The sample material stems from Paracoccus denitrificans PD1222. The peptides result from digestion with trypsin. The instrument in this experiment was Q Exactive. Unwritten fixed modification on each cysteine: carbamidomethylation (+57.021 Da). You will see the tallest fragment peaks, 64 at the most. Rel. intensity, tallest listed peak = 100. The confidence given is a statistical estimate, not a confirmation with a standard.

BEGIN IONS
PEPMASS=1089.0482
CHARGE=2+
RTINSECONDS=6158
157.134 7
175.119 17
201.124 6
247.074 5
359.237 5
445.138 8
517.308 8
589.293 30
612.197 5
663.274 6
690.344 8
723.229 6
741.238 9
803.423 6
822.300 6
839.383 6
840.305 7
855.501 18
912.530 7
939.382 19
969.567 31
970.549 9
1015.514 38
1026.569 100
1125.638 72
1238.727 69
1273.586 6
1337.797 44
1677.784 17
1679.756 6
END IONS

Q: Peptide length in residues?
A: Its length is 22 residues.

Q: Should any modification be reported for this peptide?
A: No, none.

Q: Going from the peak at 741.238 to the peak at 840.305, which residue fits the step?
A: The difference is 99.067, which corresponds to valine (V), residue mass 99.068.

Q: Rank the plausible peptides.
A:
1. ESMDYDVVIVGGGPAGLSAAIR [0.99]

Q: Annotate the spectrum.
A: 1026.569 = y12, 1125.638 = y13, 1238.727 = y14, 1337.797 = y15, 1015.514 = y21-H2O^2+, 969.567 = y11, 939.382 = b8, 855.501 = y9, 175.119 = y1, 741.238 = b6, 517.308 = y5, 445.138 = b4-H2O, 840.305 = b7, 912.530 = y10, 822.300 = b7-H2O, 723.229 = b6-H2O, 201.124 = LS internal, 359.237 = y3, 247.074 = MD internal

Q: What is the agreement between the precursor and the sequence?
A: Error -0.7 ppm vs. calculated m/z 1089.0490.